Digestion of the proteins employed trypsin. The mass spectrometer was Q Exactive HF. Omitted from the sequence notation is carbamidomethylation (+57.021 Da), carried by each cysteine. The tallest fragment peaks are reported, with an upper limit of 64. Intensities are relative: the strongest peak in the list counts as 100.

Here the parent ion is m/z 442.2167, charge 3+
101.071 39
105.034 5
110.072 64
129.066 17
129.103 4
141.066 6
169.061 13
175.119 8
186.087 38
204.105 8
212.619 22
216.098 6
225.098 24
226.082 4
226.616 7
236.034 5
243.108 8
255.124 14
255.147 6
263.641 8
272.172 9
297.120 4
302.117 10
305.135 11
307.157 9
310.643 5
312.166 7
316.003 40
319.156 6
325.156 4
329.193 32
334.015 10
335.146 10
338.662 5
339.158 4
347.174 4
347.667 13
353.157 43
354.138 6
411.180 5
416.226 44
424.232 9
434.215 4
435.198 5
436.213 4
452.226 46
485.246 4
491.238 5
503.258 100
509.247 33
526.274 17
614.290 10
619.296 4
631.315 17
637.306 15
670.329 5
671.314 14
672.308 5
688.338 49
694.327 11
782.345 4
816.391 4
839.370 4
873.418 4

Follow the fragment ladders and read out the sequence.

The 3+ precursor at m/z 442.2167 corresponds to a neutral mass of 1323.628 Da.

y-ion ladder, read starting at the C-terminus, from H2O plus a proton (19.018):
y1 175.119: +156.101 = R
y2 272.172: +97.053 = P
y3 329.193: +57.021 = G
y4 416.226: +87.033 = S
y5 503.258: +87.032 = S
y6 631.315: +128.057 = Q
y7 688.338: +57.023 = G
y8 816.391: +128.053 = Q
y9 873.418: +57.027 = G
MH+ minus the last y ion: 451.22 = an unresolved gap

b-ion series, N-terminus onward, starting at 1.007 (a proton):
b2 225.098: +224.091 = perhaps H + S (order unknown)
b3 353.157: +128.059 = Q
b4 452.226: +99.069 = V
b5 509.247: +57.021 = G
b6 637.306: +128.059 = Q
b7 694.327: +57.021 = G

What the steps support is <gap 224.091>QVGQGQSSGPR; they leave the rest open.

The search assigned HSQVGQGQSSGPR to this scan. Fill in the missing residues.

HS accounts for the 224.091 gap (calc. 224.091).
Total: 1323.628 Da calculated, 1323.628 Da from the precursor.

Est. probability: 99%
Peak annotations: y5+ 503.258; H immonium 110.072; y7+ 688.338; b4+ 452.226; y4+ 416.226; b3+ 353.157; Q immonium 101.071; internal GQ 186.087; b5+ 509.247; y3+ 329.193; b2+ 225.098; y6+ 631.315; b6+ 637.306; y7-NH3+ 671.314; b5++ 255.124; b7++ 347.667; b7+ 694.327; b3-H2O+ 335.146; y6-NH3+ 614.290; y2+ 272.172; a4+ 424.232; y6-H2O++ 307.157; y1+ 175.119; internal GQG 243.108; b4++ 226.616; y3-NH3+ 312.166; internal SQ 216.098; b6++ 319.156; y2-NH3+ 255.147; b5-H2O+ 491.238; y7-H2O+ 670.329; b7-H2O++ 338.662; b6-NH3++ 310.643; b4-NH3+ 435.198; y8+ 816.391; b4-H2O+ 434.215; precursor-H2O+++ 436.213; y9+ 873.418; y5-H2O+ 485.246; b6-H2O+ 619.296